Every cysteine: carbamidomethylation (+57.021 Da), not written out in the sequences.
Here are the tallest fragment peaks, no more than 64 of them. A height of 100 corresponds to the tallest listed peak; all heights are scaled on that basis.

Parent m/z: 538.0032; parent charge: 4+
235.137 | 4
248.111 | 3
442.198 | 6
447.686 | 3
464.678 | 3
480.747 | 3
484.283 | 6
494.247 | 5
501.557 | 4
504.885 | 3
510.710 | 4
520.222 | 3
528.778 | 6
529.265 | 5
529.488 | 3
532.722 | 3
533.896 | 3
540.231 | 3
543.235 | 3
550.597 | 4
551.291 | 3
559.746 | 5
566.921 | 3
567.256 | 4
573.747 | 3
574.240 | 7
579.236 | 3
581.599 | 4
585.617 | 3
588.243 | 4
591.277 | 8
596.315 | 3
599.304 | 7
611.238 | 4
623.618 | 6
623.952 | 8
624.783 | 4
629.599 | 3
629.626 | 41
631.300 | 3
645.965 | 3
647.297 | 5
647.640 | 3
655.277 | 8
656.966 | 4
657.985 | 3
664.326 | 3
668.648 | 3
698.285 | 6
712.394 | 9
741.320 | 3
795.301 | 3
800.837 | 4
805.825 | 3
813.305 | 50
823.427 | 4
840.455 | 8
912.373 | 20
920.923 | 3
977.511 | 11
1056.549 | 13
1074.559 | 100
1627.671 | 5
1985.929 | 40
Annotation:
484.283: y4+
599.304: y5+
712.394: y6+
840.455: y7+
977.511: y8+
1074.559: y9+
591.277: y15+++
629.626: y16+++
1985.929: y17+
655.277: b11++
823.427: y7-NH3+
480.747: y8-NH3++
1056.549: y9-H2O+
528.778: y9-H2O++
529.265: y9-NH3++
Proposed sequence: YVDSSHDRDPHQLN(deam)SHLK, probability 98%
Modifications: deamidation on N14
Calculated mass: 2147.9984 Da
Mass error: -6.9 ppm
Cleavages seen: 9 of 17
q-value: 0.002

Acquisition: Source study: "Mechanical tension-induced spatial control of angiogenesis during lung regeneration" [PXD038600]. Derived from Mus musculus. Experimental condition: strain: C57BL/6; material: lung; extract: extracellular matrix. Cleavage enzyme: trypsin. Instrument of acquisition: Q Exactive HF.